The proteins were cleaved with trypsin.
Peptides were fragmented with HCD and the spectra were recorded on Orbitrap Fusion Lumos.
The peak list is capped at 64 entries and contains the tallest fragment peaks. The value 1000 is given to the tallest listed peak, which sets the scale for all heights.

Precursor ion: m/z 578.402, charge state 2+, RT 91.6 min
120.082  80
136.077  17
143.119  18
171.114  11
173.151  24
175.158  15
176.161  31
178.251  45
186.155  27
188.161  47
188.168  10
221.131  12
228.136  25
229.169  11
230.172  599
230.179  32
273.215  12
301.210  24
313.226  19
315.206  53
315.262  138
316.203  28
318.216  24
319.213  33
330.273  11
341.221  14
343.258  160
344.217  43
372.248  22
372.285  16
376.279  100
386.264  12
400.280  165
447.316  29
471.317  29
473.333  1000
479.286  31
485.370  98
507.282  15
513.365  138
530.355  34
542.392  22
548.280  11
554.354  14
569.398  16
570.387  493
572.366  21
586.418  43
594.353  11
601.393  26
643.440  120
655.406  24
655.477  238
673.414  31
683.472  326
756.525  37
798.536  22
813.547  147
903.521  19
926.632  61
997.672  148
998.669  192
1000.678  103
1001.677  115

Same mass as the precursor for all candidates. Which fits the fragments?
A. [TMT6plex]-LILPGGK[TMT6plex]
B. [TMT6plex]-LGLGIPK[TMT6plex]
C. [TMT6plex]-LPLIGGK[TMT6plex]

Candidate B. Ion matches (b and y): 3 for A, 11 for B and 3 for C.

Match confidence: 0.99
Peaks accounted for: 143.119 is int. GL-CO, 171.114 is int. GL, 228.136 is int. GLG, 230.172 is intact tag, 315.262 is a1, 341.221 is int. GLGI, 343.258 is b1, 372.285 is a2, 376.279 is y1, 400.280 is b2, 473.333 is y2, 485.370 is a3, 513.365 is b3, 542.392 is a4, 569.398 is p-H2O^2+, 570.387 is b4, 586.418 is y3, 643.440 is y4, 655.477 is a5, 683.472 is b5, 756.525 is y5, 813.547 is y6